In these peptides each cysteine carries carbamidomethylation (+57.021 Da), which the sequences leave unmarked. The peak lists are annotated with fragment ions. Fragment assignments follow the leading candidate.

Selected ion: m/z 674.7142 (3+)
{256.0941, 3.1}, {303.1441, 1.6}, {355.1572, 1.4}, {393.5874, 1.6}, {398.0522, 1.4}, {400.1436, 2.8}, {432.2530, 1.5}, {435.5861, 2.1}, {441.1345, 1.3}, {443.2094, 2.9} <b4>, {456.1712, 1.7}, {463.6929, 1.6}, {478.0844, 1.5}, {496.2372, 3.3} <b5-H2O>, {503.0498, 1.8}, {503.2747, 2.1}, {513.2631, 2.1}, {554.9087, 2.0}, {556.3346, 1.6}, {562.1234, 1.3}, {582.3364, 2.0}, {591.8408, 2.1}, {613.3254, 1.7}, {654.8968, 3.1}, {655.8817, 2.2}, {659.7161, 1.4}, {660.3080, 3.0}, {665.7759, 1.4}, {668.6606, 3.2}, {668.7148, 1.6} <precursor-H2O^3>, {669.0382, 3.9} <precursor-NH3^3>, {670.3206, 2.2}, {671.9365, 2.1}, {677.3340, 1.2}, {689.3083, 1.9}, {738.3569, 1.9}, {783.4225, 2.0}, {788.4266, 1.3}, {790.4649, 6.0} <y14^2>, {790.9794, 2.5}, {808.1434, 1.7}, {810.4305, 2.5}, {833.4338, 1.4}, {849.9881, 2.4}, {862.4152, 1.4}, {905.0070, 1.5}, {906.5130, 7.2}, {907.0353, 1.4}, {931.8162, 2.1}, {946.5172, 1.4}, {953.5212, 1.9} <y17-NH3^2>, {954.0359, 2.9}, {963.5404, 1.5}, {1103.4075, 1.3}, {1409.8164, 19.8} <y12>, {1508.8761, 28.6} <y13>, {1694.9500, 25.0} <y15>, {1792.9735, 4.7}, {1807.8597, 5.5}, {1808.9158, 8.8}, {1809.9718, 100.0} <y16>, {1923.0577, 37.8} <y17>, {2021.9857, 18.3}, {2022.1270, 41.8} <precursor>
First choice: VLDN[+0.9840]AVTQIRPLQQQGIK
Posterior probability: 0.80

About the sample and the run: The proteins were cleaved with trypsin. Instrument: timsTOF Pro; fragmentation: CID.